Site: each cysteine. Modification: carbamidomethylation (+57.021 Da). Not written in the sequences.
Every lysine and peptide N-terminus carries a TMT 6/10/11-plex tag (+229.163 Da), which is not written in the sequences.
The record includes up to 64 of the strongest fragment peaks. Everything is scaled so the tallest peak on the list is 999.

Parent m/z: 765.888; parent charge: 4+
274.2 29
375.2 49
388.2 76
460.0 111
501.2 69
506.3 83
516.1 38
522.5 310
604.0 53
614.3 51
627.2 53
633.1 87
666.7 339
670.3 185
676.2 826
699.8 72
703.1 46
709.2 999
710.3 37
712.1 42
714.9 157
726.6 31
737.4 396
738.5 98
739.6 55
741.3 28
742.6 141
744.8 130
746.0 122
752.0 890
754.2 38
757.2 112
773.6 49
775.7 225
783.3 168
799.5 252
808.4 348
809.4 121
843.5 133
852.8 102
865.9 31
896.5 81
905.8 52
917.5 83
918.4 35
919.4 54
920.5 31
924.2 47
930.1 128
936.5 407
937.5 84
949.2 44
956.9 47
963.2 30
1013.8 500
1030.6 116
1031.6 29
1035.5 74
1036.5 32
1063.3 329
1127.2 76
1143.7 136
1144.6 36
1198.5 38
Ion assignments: 274.2 [y2 +VR]; 375.2 [y3 +T]; 506.3 [y4 +M]; 666.7 [y5 +C]; 737.4 [y6 +A]; 808.4 [y7 +A]; 936.5 [y8 +Q]; 1035.5 [y9 +V]; 956.9 [y18++]; 783.3 [b9++]; 905.8 [b12++ +TGS]; 949.2 [b13++ +S]; 633.1 [b13+++]; 1013.8 [b14++ +E]; 676.2 [b14+++]; 1063.3 [b15++ +V]; 709.2 [b15+++]; 1127.2 [b16++ +Q]; 752.0 [b16+++]; 775.7 [b17+++ +A]; 799.5 [b18+++ +A]; 930.1 [b21+++ +CMT]; 919.4 [y8-NH3]; 670.3 [y12++ or b14-H2O+++]; 852.8 [b19+++ or b11-H2O++]; 896.5 [b12-H2O++ or b20+++]; 738.5 [y6 M+1]; 809.4 [y7 M+1]; 920.5 [y8-NH3 M+1]; 937.5 [y8 M+1]; 1036.5 [y9 M+1]
Likeliest peptide: KEFERFPGDTGSSEVQAACMTVR (high, 99%)
Backbone bonds with an ion: 12 of 22; Organism: Saccharomyces cerevisiae; Order not fixed by the main ion series: K1-R5, F6-D9, T10-S12, V22-R23

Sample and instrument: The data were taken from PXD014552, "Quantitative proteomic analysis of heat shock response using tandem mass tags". This sample is of Saccharomyces cerevisiae origin. Reduction (TCEP), alkylation (iodoacetamide), chloroform-methanol cleanup, trypsin digestion, Sep-Pak desalting, TMT 2-plex labelling, basic-pH C18 fractionation into super-fractions, nano-LC C18 on Orbitrap Fusion/Lumos with CID MS2 ion trap and SPS-HCD MS3 (multinotch). Experimental condition: run type: fraction series; method: TMT 2-plex, multinotch SPS-MS3, Orbitrap Fusion; fraction: super-fraction 2. Fragments were measured at unit resolution, so match them within 0.5 m/z.